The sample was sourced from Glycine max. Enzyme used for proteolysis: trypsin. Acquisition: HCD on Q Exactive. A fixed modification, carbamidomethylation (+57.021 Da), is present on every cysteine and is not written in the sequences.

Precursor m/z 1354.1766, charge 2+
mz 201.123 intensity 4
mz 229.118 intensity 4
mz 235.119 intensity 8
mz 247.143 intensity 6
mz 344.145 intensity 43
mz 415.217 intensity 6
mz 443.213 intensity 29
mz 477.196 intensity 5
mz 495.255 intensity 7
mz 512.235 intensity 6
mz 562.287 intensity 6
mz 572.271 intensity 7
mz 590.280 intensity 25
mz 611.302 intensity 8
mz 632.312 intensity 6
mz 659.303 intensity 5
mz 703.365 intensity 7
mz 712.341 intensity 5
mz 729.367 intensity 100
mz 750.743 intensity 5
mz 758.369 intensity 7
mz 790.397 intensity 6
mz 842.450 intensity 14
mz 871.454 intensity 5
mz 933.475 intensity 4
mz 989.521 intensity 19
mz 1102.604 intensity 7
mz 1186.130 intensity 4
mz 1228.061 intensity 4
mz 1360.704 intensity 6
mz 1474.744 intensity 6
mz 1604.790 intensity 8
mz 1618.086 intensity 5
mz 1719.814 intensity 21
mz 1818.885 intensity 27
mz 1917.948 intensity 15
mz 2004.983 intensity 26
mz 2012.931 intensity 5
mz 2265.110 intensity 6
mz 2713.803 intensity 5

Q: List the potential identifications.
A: DLDVFLSVVDMNEGALFLPHFNSK
Match confidence: 0.99
Alternative assignments: nothing close

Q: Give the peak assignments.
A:
- 495.26: y4
- 632.31: y5
- 729.37: y6
- 842.45: y7
- 989.52: y8
- 1102.60: y9
- 1604.79: y14
- 1719.81: y15
- 1818.89: y16
- 1917.95: y17
- 2004.98: y18
- 229.12: b2
- 344.15: b3
- 443.21: b4
- 590.28: b5
- 703.37: b6
- 790.40: b7
- 712.34: y6-NH3
- 572.27: b5-H2O
- 871.45: b8-H2O
- 201.12: a2
- 415.22: a4
- 562.29: a5
- 235.12: int. PH
- 247.14: int. VF